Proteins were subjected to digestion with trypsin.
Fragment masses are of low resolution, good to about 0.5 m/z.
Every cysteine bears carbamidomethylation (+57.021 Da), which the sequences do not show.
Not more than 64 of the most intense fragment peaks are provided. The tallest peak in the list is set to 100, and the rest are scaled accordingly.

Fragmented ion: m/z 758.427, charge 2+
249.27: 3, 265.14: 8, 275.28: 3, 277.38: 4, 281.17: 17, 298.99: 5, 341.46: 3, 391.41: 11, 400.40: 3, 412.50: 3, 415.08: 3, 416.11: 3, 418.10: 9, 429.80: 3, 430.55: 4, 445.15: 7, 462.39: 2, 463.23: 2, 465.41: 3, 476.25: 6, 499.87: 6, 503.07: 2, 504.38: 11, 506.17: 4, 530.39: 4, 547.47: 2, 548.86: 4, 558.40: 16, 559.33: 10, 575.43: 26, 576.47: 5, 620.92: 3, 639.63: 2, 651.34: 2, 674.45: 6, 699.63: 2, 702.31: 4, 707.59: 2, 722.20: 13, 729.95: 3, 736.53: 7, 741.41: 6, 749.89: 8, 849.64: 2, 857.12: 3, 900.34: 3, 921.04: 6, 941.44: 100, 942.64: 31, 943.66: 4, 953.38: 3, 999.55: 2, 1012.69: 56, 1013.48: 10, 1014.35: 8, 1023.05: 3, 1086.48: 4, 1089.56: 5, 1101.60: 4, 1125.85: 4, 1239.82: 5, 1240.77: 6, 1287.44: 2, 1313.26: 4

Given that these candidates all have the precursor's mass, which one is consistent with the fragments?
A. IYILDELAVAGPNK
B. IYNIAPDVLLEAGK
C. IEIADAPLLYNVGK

B. Matched fragment ions of the b and y series: 7 for A, 12 for B and 2 for C.

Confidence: high
Annotated peaks: 275.28 = y3+ | 941.44 = y9+ | 1012.69 = y10+ | 1125.85 = y11+ | 1239.82 = y12+ | 277.38 = b2+ | 391.41 = b3+ | 504.38 = b4+ | 575.43 = b5+ | 999.55 = b9+ | 558.40 = b5-NH3+ | 249.27 = a2+ | 547.47 = a5+ | 576.47 = b5+ isotope